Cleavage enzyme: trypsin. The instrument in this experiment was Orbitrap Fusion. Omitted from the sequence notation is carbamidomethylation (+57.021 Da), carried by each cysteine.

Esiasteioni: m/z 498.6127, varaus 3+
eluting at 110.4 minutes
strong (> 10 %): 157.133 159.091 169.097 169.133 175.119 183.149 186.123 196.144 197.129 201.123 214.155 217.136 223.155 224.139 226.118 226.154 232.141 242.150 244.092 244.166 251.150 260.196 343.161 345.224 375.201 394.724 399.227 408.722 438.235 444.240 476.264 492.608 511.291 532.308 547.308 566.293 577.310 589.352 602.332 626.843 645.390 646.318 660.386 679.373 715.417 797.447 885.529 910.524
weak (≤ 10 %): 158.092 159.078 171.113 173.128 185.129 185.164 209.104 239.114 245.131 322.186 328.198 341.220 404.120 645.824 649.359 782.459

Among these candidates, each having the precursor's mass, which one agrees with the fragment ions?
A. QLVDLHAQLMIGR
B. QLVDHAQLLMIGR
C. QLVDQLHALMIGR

C, QLVDQLHALMIGR. Count of matched b and y ions: 10 for A, 9 for B and 13 for C.

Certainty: 0.99
Annotation:
y1: 175.119
y2: 232.141
y3: 345.224
y4: 476.264
y5: 589.352
y6: 660.386
y7: 797.447
y7++: 399.227
y8: 910.524
y10++: 577.310
y11++: 626.843
b2: 242.150
b3: 341.220
y1-NH3: 158.092
y3-NH3: 328.198
y6-NH3++: 322.186
y9-NH3++: 511.291
b2-H2O: 224.139
b4-H2O: 438.235
b5-H2O: 566.293
b6-H2O: 679.373
b7-H2O++: 408.722
b8-H2O++: 444.240
a2: 214.155
parent-H2O+++: 492.608
internal-AL-CO: 157.133
internal-IG: 171.113
internal-AL: 185.129
internal-HA: 209.104
internal-LM-CO: 217.136
internal-LH-CO: 223.155
internal-DQ: 244.092
internal-LM: 245.131
internal-LH: 251.150
internal-VDQ: 343.161